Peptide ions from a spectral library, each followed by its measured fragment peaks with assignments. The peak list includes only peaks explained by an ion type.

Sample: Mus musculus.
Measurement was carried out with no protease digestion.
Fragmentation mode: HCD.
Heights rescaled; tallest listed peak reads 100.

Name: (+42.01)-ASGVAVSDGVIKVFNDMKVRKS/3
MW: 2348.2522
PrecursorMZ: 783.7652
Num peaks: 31
114.0557 13 b_1
120.0815 72 F immonium
129.1029 93 internal-GV-28
143.1185 16 internal-VA-28
157.0978 8 internal-GV
171.1134 14 internal-VA
183.0771 17 b_2-18
187.1084 7 internal-VS
201.0877 11 b_2
216.1351 9 y_2-18
226.1194 9 internal-SGV-18
228.1351 13 internal-GVA
240.0987 77 b_3-18
244.1301 14 internal-SGV
258.1094 100 b_3
315.1671 15 internal-SGVA
329.1830 25 a_4
339.1673 7 b_4-18
357.1780 75 b_4
359.1574 8 internal-VSDG
428.2156 41 b_5
748.4516 7 y_6
810.9692 15 y_14^2
868.4821 9 y_15^2
868.9841 11 y_15^2+i
911.9988 51 y_16^2
961.5332 31 y_17^2
997.0519 63 y_18^2
1124.5912 7 y_9
1223.6600 7 y_10
1351.7542 6 y_11
Match confidence: confident, 99%